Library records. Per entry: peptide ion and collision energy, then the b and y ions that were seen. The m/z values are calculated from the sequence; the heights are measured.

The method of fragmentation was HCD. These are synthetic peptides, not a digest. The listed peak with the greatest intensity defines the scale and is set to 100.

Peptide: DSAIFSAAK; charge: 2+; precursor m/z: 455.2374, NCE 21
  147.113 / 8.8 = y1
  203.066 / 33.7 = b2
  218.150 / 2.9 = y2
  274.103 / 26.4 = b3
  289.187 / 4.0 = y3
  318.689 / 4.6 = y6^2
  354.208 / 5.4 = y7^2
  376.219 / 13.3 = y4
  387.187 / 13.9 = b4
  397.724 / 6.2 = y8^2
  523.287 / 100.0 = y5
  636.372 / 61.6 = y6
  707.409 / 59.1 = y7

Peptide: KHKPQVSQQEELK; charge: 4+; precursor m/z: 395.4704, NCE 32
  147.113 / 100.0 = y1
  260.197 / 77.0 = y2
  266.161 / 51.2 = b2
  310.187 / 7.6 = b5^2
  359.722 / 44.3 = b6^2
  389.239 / 35.3 = y3
  397.547 / 4.3 = b10^3
  403.238 / 69.3 = b7^2
  467.267 / 35.1 = b8^2
  518.282 / 33.0 = y4
  531.296 / 5.0 = b9^2
  619.367 / 6.6 = b5
  646.341 / 5.0 = y5
  718.436 / 12.7 = b6

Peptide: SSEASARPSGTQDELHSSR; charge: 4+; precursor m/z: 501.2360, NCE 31
  175.071 / 19.3 = b2
  175.119 / 10.1 = y1
  243.625 / 13.2 = y4^2
  300.167 / 9.6 = y5^2
  304.114 / 3.9 = b3
  349.183 / 11.7 = y3
  364.688 / 4.9 = y6^2
  422.201 / 4.9 = y7^2
  486.231 / 30.6 = y8^2
  486.242 / 30.6 = y4
  490.575 / 7.6 = y13^3
  514.254 / 15.7 = y14^3
  536.755 / 4.7 = y9^2
  543.264 / 61.7 = y15^3
  566.943 / 100.0 = y16^3
  599.326 / 9.7 = y5
  609.958 / 57.5 = y17^3
  638.968 / 14.3 = y18^3
  657.308 / 10.8 = y12^2
  728.369 / 8.2 = y6
  814.393 / 7.0 = y15^2
  843.396 / 9.4 = y7
  849.911 / 12.2 = y16^2

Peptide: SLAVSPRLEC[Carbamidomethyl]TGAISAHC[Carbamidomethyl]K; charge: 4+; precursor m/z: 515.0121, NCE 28
  147.113 / 29.9 = y1
  201.123 / 76.0 = b2
  272.160 / 24.6 = b3
  301.639 / 5.2 = y5^2
  307.143 / 13.3 = y2
  358.181 / 18.3 = y6^2
  393.700 / 4.1 = y7^2
  422.211 / 5.0 = y8^2
  444.202 / 15.5 = y3
  533.929 / 7.4 = y14^3
  562.940 / 40.7 = y15^3
  595.963 / 33.1 = y16^3
  602.271 / 68.0 = y5
  619.642 / 100.0 = y17^3
  637.645 / 13.3 = b18^3
  671.843 / 15.3 = b13^2
  715.356 / 54.2 = y6
  786.393 / 7.5 = y7
  800.390 / 44.1 = y14^2
  843.414 / 26.6 = y8
  843.906 / 95.1 = y15^2

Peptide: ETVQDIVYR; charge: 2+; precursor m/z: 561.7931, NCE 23
  175.119 / 14.1 = y1
  231.098 / 18.3 = b2
  330.166 / 5.4 = b3
  338.182 / 52.2 = y2
  397.214 / 26.0 = y6^2
  437.251 / 73.1 = y3
  446.748 / 35.7 = y7^2
  458.225 / 4.7 = b4
  497.272 / 4.3 = y8^2
  550.335 / 34.6 = y4
  573.251 / 4.4 = b5
  665.362 / 100.0 = y5
  686.336 / 3.2 = b6
  785.404 / 2.3 = b7
  793.420 / 85.1 = y6
  892.489 / 34.3 = y7
  948.467 / 0.5 = b8
  993.536 / 2.0 = y8

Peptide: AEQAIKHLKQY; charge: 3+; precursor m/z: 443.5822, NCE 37
  182.081 / 67.1 = y1
  201.087 / 100.0 = b2
  310.140 / 52.5 = y2
  329.146 / 44.8 = b3
  344.692 / 22.6 = y5^2
  400.183 / 11.7 = b4
  408.740 / 18.4 = y6^2
  438.235 / 72.6 = y3
  465.282 / 27.9 = y7^2
  500.801 / 15.6 = y8^2
  551.319 / 21.7 = y4
  564.830 / 2.0 = y9^2
  629.351 / 3.3 = y10^2
  688.378 / 48.6 = y5
  816.473 / 24.7 = y6
  929.557 / 9.5 = y7
  1000.594 / 8.9 = y8

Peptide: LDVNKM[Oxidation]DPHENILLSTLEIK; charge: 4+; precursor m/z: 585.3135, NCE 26
  147.113 / 2.5 = y1
  229.118 / 2.1 = b2
  260.197 / 6.3 = y2
  302.189 / 1.1 = y5^2
  345.705 / 3.5 = y6^2
  389.239 / 2.8 = y3
  402.247 / 2.4 = y7^2
  437.200 / 0.7 = b11^3
  502.324 / 8.2 = y4
  598.274 / 3.1 = b10^2
  603.371 / 11.0 = y5
  655.296 / 37.2 = b11^2
  690.403 / 45.3 = y6
  711.838 / 100.0 = b12^2
  768.380 / 34.9 = b13^2
  803.487 / 35.5 = y7
  824.922 / 6.3 = b14^2
  832.387 / 13.1 = b7

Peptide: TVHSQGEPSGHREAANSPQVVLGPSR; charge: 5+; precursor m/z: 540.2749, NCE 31
  175.119 / 19.2 = y1
  180.106 / 6.6 = y3^2
  201.123 / 5.3 = b2
  265.158 / 4.2 = y5^2
  338.182 / 5.0 = b3
  359.204 / 24.3 = y3
  370.172 / 3.2 = b7^2
  416.225 / 82.0 = y4
  529.309 / 100.0 = y5
  553.593 / 13.5 = b16^3
  582.603 / 45.1 = b17^3
  614.954 / 16.7 = b18^3
  628.378 / 26.3 = y6
  657.640 / 42.3 = b19^3
  690.663 / 6.5 = b20^3
  727.446 / 7.3 = y7
  737.345 / 11.2 = b14^2
  739.337 / 8.1 = b7
  829.885 / 10.2 = b16^2
  836.390 / 8.5 = b8
  873.401 / 24.5 = b17^2
  985.957 / 20.7 = b19^2

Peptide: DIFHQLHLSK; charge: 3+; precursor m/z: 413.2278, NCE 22
  147.113 / 1.7 = y1
  229.118 / 11.7 = b2
  234.145 / 3.8 = y2
  242.648 / 1.2 = y4^2
  299.190 / 0.8 = y5^2
  321.156 / 0.2 = b5^2
  347.229 / 4.4 = y3
  363.219 / 1.2 = y6^2
  376.187 / 0.6 = b3
  431.748 / 25.5 = y7^2
  446.227 / 3.1 = b7^2
  484.288 / 2.9 = y4
  502.769 / 1.1 = b8^2
  505.283 / 100.0 = y8^2
  513.246 / 0.6 = b4
  546.285 / 1.5 = b9^2
  561.825 / 1.2 = y9^2
  597.372 / 2.2 = y5
  641.304 / 1.1 = b5
  725.430 / 6.4 = y6
  754.388 / 1.1 = b6
  862.489 / 0.3 = y7
  891.447 / 0.3 = b7

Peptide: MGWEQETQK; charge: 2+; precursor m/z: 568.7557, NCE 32
  147.113 / 18.7 = y1
  189.069 / 21.2 = b2
  275.171 / 9.9 = y2
  317.164 / 0.4 = y5^2
  375.149 / 21.9 = b3
  376.219 / 31.5 = y3
  381.685 / 0.5 = y6^2
  474.725 / 15.2 = y7^2
  503.235 / 1.8 = y8^2
  504.191 / 9.1 = b4
  505.262 / 22.3 = y4
  632.250 / 2.3 = b5
  633.320 / 50.1 = y5
  761.292 / 1.6 = b6
  762.363 / 92.9 = y6
  862.340 / 1.2 = b7
  948.442 / 31.9 = y7
  990.399 / 1.2 = b8
  1005.464 / 100.0 = y8

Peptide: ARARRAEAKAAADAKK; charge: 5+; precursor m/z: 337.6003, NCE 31
  147.113 / 48.7 = y1
  173.626 / 100.0 = y3^2
  266.658 / 74.5 = y5^2
  271.160 / 26.8 = b7^3
  275.208 / 49.0 = y2
  337.537 / 66.9 = b9^3
  346.245 / 33.6 = y3
  361.216 / 48.2 = b10^3
  384.895 / 37.9 = b11^3
  406.236 / 16.9 = b7^2
  408.574 / 25.1 = b12^3
  441.754 / 51.1 = b8^2
  446.916 / 31.3 = b13^3
  461.272 / 35.3 = y4
  505.802 / 42.5 = b9^2
  532.309 / 29.1 = y5
  541.320 / 31.5 = b10^2
  576.839 / 14.6 = b11^2

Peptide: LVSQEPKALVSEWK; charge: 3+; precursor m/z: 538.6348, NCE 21
  147.113 / 0.2 = y1
  213.160 / 14.2 = b2
  300.192 / 0.3 = b3
  324.671 / 0.2 = y5^2
  333.192 / 2.1 = y2
  427.243 / 0.2 = b8^2
  483.785 / 0.3 = b9^2
  529.306 / 2.6 = y9^2
  549.267 / 1.4 = y4
  557.293 / 0.6 = b5
  593.827 / 0.6 = y10^2
  648.335 / 1.0 = y5
  657.856 / 1.5 = y11^2
  701.372 / 100.0 = y12^2
  750.906 / 13.9 = y13^2
  761.419 / 0.2 = y6
  853.478 / 0.5 = b8
  966.562 / 0.2 = b9
  1057.604 / 0.7 = y9